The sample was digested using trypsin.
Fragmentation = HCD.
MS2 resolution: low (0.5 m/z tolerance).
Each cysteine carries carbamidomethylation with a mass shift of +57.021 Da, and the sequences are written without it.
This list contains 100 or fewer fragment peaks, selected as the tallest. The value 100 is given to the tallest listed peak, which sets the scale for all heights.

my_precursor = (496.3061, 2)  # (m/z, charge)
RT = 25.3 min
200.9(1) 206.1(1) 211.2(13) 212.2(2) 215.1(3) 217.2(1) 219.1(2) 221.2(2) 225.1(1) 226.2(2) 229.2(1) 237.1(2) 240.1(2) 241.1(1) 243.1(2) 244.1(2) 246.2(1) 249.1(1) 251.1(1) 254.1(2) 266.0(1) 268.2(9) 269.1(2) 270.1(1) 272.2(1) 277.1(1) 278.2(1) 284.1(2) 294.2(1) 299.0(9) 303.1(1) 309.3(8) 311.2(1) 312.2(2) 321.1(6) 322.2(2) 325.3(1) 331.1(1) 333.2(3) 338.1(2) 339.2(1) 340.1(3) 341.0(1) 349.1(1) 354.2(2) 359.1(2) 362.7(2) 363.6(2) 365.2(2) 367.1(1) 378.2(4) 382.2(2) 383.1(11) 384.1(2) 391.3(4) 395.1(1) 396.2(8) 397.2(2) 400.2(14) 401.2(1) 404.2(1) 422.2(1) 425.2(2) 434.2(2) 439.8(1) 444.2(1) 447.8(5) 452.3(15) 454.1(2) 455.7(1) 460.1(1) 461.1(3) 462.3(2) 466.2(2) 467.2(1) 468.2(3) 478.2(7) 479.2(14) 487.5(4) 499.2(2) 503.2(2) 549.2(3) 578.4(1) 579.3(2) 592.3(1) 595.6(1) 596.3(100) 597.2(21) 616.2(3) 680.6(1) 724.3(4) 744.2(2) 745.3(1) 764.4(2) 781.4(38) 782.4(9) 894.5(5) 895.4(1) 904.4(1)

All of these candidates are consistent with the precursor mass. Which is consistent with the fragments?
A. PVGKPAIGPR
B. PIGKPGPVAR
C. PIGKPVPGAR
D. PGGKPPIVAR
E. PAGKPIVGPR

PIGKPVPGAR (C). Number of matched b and y ions: 7 for A, 13 for B, 16 for C, 8 for D and 6 for E.

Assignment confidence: 99%
Explained peaks: b(2) at 211.2 | b(3) at 268.2 | y(6)^2+ at 299.0 | b(4)-H2O at 378.2 | y(4)-H2O at 382.2 | y(4)-NH3 at 383.1 | y(4)-NH3 iso1 at 384.1 | y(8)^2+ at 391.3 | b(4) at 396.2 | b(4) iso1 at 397.2 | y(4) at 400.2 | y(4) iso1 at 401.2 | y(9)^2+ at 447.8 | y(5) at 499.2 | y(6)-NH3 at 579.3 | y(6) at 596.3 | y(6) iso1 at 597.2 | y(7) at 724.3 | y(8) at 781.4 | y(8) iso1 at 782.4 | y(9) at 894.5 | y(9) iso1 at 895.4